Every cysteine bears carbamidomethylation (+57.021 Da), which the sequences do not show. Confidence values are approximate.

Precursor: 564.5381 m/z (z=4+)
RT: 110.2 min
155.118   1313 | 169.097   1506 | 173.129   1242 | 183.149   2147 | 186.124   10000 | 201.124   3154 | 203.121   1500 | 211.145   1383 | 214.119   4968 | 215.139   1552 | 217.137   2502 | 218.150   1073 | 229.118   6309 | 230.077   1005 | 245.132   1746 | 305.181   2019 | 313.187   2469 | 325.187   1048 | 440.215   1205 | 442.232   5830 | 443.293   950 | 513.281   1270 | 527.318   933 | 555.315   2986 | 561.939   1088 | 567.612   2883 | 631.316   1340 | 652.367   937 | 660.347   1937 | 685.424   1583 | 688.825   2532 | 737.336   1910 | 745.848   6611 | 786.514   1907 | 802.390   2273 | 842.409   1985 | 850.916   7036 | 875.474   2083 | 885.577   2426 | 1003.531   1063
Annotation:
mz,ion
186.124,a2
850.916,y15^2+
745.848,y13^2+
229.118,int(VE)
442.232,b4
214.119,b2
201.124,y2-17
555.315,b5
567.612,y15^3+
688.825,y12^2+
313.187,b3
802.390,y14^2+
183.149,int(IP-28)
875.474,y8
305.181,y3
842.409,y15-17^2+
660.347,y6
737.336,y13-17^2+
211.145,int(IP)
631.316,y11^2+
513.281,y5
440.215,int(PLND)
218.150,y2
1003.531,y9
325.187,int(PLN)
230.077,int(ND)
652.367,b6
527.318,a5
Best match: NVVEIPLNDEEQSKFAHSAK - 99%
Monoisotopic mass: 2254.1230 Da | Mass error: +0.1 ppm | From protein: L-lactate dehydrogenase 1 (ldh1, P65255) | Protein positions: 285-304 | Observed mass: 2254.123 Da | Stretches of unproven order: N1-V2, S13-K14, A16-H17, A19-K20

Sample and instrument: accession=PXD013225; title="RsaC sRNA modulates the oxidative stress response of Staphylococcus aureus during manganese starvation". The sample was prepared from Staphylococcus aureus. Conditions of this sample: material: cytoplasmic proteins; method: label-free nanoLC-MS/MS. Peptides were produced with trypsin as the protease.